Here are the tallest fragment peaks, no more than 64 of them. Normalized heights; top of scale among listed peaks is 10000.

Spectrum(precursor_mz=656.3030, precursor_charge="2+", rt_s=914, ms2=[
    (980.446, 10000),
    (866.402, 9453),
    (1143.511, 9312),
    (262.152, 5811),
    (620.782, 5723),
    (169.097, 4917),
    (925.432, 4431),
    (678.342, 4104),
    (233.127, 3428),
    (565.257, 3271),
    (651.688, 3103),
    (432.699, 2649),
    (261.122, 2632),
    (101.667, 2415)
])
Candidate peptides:
- APYNGMISTDSR [firm]
Mods: none; Calculated mass: 1310.5925 Da; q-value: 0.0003; Measured neutral mass: 1310.591 Da; Residues whose order the peaks leave open: G5-M6, S8-D10, S11-R12
Peaks accounted for: 980.446 -> y9 | 866.402 -> y8 | 1143.511 -> y10 | 262.152 -> y2 | 620.782 -> y11^2+ | 169.097 -> b2 | 678.342 -> y6 | 233.127 -> internal PY-CO | 565.257 -> y5 | 261.122 -> internal PY

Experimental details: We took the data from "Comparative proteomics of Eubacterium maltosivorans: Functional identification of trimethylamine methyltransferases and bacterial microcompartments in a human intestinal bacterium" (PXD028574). This one is from Eubacterium maltosivorans. Recorded for this sample: material: cells; medium: basal medium with 2.5 g/L peptone and 2.5 g/L yeast extract; treatment: carnitine; dose: 20 mM; time: late exponential phase. Digestion was done with trypsin. Acquired on Orbitrap Exploris 480 with HCD.